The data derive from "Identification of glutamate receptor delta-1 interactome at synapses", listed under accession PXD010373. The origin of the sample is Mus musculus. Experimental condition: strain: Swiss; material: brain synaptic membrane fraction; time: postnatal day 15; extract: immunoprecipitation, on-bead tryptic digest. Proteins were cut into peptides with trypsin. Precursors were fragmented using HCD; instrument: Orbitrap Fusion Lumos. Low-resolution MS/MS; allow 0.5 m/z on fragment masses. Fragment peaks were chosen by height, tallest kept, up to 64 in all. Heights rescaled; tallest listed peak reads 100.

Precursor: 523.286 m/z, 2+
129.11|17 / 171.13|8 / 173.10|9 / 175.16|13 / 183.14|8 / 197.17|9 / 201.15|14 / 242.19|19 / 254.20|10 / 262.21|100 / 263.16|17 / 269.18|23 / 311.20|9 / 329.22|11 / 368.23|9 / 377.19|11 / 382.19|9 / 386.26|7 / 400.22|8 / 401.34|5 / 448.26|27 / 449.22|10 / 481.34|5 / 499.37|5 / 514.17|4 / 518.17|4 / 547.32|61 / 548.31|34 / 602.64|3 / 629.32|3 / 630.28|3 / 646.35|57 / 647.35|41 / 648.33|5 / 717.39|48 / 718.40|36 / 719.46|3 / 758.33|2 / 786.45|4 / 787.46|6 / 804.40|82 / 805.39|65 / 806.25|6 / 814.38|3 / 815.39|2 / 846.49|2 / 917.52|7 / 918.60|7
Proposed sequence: QLSADDKLR, 45% / QLSDADKLR, 25% / something unlisted, 30%
Annotation (first sequence): 175.16 is y1 | 646.35 is y5 | 717.39 is y6 | 804.40 is y7 | 917.52 is y8 | 242.19 is b2 | 329.22 is b3 | 400.22 is b4 | 630.28 is b6 | 758.33 is b7 | 629.32 is y5-NH3 | 786.45 is y7-H2O | 787.46 is y7-NH3 | 311.20 is b3-H2O | 382.19 is b4-H2O